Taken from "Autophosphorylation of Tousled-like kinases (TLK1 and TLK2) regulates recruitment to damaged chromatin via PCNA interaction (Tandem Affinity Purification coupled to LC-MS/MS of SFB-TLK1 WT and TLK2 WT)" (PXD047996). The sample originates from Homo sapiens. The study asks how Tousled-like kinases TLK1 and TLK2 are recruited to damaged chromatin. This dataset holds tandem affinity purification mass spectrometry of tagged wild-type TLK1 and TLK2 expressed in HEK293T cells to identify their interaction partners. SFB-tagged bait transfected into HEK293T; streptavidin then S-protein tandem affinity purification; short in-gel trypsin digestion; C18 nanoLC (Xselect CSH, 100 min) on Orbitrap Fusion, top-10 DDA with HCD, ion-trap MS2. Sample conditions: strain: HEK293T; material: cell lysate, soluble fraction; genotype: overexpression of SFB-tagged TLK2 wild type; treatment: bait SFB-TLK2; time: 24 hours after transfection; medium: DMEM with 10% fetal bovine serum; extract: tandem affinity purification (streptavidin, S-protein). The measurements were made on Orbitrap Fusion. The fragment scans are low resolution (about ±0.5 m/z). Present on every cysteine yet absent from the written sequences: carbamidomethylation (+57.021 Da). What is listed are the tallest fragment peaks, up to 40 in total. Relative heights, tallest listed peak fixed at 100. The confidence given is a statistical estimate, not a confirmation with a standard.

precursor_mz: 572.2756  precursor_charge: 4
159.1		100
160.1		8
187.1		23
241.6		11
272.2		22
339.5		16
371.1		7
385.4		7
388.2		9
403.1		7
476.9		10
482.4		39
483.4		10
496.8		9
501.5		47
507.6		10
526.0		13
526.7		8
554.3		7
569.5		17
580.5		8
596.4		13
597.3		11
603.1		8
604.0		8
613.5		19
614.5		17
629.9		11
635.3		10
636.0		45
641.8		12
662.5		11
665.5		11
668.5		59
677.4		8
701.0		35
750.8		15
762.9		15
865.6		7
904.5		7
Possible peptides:
* SVPPVARSS[Phospho]PQHSLS[Phospho]NPLPR - 55%
* SVPPVARSS[Phospho]PQHS[Phospho]LSNPLPR - 15%
* SVPPVARS[Phospho]SPQHSLS[Phospho]NPLPR - 10%
* something else - 20%
Protein: Serine/threonine-protein kinase tousled-like 2 (TLK2, Q86UE8)
Measured neutral mass: 2285.073 Da
Ions assigned for the first candidate: 272.2 is y2 | 385.4 is y3 | 482.4 is y4 | 241.6 is y4^2 | 596.4 is y5 | 603.1 is y15^3 | 668.5 is y17^3 | 701.0 is y18^3 | 187.1 is b2 | 662.5 is b12^2 | 665.5 is y6-H3PO4 | 865.6 is y8-H3PO4 | 904.5 is y16-H3PO4^2 | 613.5 is b12-H3PO4^2 | 159.1 is a2 | 636.0 is y16^3 or y17-H3PO4^3 | 483.4 is y4 13C